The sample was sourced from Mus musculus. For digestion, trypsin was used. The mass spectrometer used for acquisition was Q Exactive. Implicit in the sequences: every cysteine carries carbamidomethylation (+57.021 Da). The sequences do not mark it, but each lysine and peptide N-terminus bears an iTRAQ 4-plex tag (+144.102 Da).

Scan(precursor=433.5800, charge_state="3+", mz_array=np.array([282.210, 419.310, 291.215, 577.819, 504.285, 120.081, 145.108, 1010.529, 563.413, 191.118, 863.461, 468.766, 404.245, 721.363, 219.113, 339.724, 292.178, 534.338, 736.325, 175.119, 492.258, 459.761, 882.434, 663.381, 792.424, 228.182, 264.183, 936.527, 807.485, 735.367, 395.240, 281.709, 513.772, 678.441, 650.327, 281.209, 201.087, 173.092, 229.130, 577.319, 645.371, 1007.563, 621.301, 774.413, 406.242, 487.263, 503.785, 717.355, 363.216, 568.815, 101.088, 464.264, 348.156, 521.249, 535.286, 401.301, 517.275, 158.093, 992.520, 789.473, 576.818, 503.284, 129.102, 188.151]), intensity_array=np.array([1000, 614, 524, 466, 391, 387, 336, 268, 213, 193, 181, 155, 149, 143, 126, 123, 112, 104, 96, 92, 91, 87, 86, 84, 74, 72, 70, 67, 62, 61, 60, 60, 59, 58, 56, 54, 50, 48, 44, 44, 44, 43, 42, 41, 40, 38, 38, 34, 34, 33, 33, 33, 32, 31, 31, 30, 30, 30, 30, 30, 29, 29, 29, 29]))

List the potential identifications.
FAEEDKK (0.99)

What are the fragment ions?
immonium F at 120.081, whole tag at 145.108, internal-AE-CO at 173.092, internal-AE at 201.087, a1+ at 264.183, y2++ at 282.210, y1+ at 291.215, b1+ at 292.178, y3++ at 339.724, b2+ at 363.216, y4-H2O++ at 395.240, y4++ at 404.245, y5-H2O++ at 459.761, a3+ at 464.264, y5++ at 468.766, b3+ at 492.258, y6++ at 504.285, internal-EDK at 517.275, y2+ at 563.413, b4+ at 621.301, y3+ at 678.441, b5+ at 736.325, y4-H2O+ at 789.473, y4+ at 807.485, y5+ at 936.527, y6+ at 1007.563

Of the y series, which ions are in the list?
y1, y2, y3, y4, y5 and y6.